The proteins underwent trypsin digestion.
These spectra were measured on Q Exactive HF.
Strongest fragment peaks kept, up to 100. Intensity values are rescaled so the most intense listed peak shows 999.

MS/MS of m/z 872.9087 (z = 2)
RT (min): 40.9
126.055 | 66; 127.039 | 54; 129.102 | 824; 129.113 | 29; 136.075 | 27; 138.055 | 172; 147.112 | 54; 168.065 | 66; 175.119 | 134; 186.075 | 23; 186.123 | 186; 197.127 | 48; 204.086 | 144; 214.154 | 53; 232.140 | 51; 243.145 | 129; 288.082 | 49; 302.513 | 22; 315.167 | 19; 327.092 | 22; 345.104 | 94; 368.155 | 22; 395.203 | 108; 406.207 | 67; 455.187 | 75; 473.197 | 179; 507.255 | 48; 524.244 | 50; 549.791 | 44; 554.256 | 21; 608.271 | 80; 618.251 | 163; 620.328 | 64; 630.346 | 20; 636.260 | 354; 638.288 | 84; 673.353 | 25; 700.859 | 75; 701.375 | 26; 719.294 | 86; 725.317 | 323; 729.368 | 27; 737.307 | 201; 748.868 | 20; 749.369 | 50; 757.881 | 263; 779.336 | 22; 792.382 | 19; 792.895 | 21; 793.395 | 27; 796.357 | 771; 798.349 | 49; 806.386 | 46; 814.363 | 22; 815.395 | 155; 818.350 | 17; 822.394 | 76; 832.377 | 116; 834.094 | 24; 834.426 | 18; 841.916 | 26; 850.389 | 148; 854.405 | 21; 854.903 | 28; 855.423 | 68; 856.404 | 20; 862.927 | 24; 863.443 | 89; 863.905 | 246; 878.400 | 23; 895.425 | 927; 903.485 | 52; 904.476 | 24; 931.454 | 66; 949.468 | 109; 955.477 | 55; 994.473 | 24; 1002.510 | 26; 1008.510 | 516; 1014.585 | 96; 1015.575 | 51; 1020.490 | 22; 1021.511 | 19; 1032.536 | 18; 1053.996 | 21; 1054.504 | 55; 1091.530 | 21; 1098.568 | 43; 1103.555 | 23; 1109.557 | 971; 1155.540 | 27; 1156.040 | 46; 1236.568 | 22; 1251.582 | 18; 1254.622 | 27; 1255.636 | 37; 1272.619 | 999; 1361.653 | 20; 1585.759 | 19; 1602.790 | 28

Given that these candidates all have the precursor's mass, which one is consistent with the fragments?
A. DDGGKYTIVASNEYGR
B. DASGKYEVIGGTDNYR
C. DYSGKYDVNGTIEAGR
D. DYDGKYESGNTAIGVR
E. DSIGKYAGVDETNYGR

Option: A; peptide: DDGGKYTIVASNEYGR.

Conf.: firm
Marked peaks: y11 1272.619, y10 1109.557, y8 895.425, y7 796.357, y9 1008.510, b6 636.260, y6 725.317, y14^2 757.881, prec-18^2 863.905, b7 737.307, int(GK) 186.123, b5 473.197, b6-18 618.251, y15^2 815.395, b8 850.389, y1 175.119, int(GGK) 243.145, b8-18 832.377, b9 949.468, y3 395.203, b4 345.104, b7-18 719.294, y5 638.288, a8 822.394, b5-18 455.187, y12^2 700.859, int(GGKY) 406.207, b9-18 931.454, y2 232.140, y14-17^2 749.369, y4 524.244, b3 288.082, y15-18^2 806.386, imm. R 129.113, imm. Y 136.075, y13^2 729.368, y8-17 878.400, b4-18 327.092, y7-17 779.336, b10 1020.490